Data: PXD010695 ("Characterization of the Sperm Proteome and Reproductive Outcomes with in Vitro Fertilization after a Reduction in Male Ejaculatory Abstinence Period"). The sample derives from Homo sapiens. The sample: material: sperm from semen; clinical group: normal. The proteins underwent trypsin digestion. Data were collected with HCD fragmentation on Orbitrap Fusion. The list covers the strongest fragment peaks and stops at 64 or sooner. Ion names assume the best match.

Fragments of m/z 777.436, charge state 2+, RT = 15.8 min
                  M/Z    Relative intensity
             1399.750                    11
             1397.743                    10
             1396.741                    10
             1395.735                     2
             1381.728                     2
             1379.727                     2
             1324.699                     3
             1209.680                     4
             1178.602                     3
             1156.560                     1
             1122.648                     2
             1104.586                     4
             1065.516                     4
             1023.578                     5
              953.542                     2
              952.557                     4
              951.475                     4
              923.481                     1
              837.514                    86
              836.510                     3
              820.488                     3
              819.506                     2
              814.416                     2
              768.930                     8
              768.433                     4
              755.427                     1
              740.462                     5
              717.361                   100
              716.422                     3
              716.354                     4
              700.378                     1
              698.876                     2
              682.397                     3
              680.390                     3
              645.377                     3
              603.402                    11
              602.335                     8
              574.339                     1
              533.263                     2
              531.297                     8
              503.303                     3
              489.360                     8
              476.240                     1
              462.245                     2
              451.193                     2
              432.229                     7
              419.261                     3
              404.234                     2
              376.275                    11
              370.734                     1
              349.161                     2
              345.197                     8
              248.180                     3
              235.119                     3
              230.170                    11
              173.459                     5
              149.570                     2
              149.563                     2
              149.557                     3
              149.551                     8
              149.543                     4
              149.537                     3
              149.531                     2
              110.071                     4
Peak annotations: 376.275 [y1], 489.360 [y2], 603.402 [y3], 740.462 [y4], 837.514 [y5], 419.261 [y5++], 1023.578 [y7], 1122.648 [y8], 1209.680 [y9], 345.197 [b1], 432.229 [b2], 531.297 [b3], 602.335 [b4], 717.361 [b5], 814.416 [b6], 951.475 [b7], 476.240 [b7++], 1065.516 [b8], 533.263 [b8++], 1178.602 [b9], 820.488 [y5-NH3], 404.234 [a2], 503.303 [a3], 574.339 [a4], 923.481 [a7], 768.433 [parent-H2O++], 768.930 [parent-NH3++], 235.119 [internal-PH], 349.161 [internal-PHN], 462.245 [internal-PHNL], 110.071 [imm H], 230.170 [intact tag]
Ranked matches:
- [+229.1629]-DSVADPHNLK[+229.1629] [secure]
Modifications: a TMT 6/10/11-plex tag on the N-terminus and a TMT 6/10/11-plex tag on K10
Monoisotopic mass: 1552.8615 Da
Backbone bonds with an ion: 9 of 9
Neutral mass: 1552.857 Da
Order not shown by the fragments: none